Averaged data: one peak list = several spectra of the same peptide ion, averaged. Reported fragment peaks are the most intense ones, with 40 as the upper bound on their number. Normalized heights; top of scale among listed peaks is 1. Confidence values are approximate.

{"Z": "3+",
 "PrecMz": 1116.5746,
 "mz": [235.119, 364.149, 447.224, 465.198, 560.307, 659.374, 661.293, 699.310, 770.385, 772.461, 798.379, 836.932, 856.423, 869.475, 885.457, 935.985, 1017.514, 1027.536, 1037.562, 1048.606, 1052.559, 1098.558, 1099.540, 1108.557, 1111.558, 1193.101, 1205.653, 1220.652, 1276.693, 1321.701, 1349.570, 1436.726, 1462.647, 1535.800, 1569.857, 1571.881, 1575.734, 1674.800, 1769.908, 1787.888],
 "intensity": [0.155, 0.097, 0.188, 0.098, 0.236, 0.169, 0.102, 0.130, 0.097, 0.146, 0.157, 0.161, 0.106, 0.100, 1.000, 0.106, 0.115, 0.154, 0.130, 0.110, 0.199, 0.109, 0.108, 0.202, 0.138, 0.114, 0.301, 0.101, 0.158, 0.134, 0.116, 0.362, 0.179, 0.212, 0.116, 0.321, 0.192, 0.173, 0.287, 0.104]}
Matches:
  KLYTLMNVYVAAPDHPIHQEPEPLSEVTR (60%)
Assigned peaks:
y18-H2O++: 1017.514
y9: 1027.536
b9-H2O: 1108.557
y20++: 1111.558
y21++: 1193.101

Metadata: Sample organism: Escherichia coli. Fragmentation was done with HCD.